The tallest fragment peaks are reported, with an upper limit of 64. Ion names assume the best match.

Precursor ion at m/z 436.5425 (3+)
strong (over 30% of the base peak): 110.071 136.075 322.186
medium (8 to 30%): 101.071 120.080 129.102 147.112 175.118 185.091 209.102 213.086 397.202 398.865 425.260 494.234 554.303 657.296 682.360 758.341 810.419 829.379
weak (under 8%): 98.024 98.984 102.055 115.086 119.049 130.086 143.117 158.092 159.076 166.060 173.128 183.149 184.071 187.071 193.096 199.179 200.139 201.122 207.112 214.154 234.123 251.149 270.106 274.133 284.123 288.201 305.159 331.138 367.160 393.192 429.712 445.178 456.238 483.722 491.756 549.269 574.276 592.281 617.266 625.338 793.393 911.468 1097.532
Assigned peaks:
175.118,y1
322.186,y2
494.234,y4
657.296,y5
758.341,y6
829.379,y7
483.722,y8++
158.092,y1-NH3
305.159,y2-NH3
209.102,int HA
251.149,int IH
110.071,imm(H)
120.080,imm(F)
136.075,imm(Y)
First choice: NNIHATYGDFR (almost certain)
Elemental formula: C57H82N18O18
Monoisotopic mass: 1306.6054 Da
Error: +0.2 ppm
Intensity explained: 53%
Backbone bonds with an ion: 7 of 10
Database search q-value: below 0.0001
Protein match: FAD/NAD(P)-binding domain-containing protein (PTTT1_LOCUS10684, A0A8J9TGN5)
Position in protein: 175-185
Species: Phaeodactylum tricornutum
Probably mixed in: LPDATQGAEHLR, 3+, precursor 436.56. Ions: y2 288.201, y3 425.260, y4 554.303, y5 625.338, y6 682.360, y7 810.419, y8 911.468, y10 1097.532

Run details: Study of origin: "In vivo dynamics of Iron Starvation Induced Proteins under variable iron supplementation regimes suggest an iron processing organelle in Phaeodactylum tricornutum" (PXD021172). Organism of origin: Phaeodactylum tricornutum. Sample conditions: material: cells. The digest was prepared with trypsin. The experiment used Q Exactive Plus as its mass spectrometer.